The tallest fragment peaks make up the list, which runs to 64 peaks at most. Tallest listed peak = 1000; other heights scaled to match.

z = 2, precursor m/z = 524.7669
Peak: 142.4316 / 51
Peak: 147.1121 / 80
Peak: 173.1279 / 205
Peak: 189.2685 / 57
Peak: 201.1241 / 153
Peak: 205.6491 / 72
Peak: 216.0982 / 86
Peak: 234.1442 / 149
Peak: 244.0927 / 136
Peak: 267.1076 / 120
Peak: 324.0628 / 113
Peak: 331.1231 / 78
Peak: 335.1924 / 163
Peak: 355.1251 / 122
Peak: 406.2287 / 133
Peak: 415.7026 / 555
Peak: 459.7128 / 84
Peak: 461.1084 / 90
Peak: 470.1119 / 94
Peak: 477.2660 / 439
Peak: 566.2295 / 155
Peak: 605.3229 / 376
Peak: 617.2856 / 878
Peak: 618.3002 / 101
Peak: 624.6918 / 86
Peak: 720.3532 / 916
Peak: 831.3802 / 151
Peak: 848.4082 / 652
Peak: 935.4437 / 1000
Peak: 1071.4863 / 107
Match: LSQDQAATSK, 99%
Mods: none | Bonds covered: 9 of 9 | Source protein: LIM domain only protein 7 (LMO7, Q8WWI1) | Observed mass: 1047.519 Da
Fragment ions:
ion	m/z
y9	935.4437
y7	720.3532
y8	848.4082
y8-H2O++	415.7026
y5	477.2660
y6	605.3229
a2	173.1279
y3	335.1924
b2	201.1241
y8-NH3	831.3802
y2	234.1442
internal-QD	244.0927
y4	406.2287
internal-SQ	216.0982
y9-NH3++	459.7128
y1	147.1121
internal-SQD	331.1231

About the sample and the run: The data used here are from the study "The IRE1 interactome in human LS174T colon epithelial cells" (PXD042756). Sample source (organism): Homo sapiens. The protease here was trypsin. The experiment used Q Exactive as its mass spectrometer. The peak lists were processed by MaxQuant, which moves fragments of known charge to their 1+ m/z.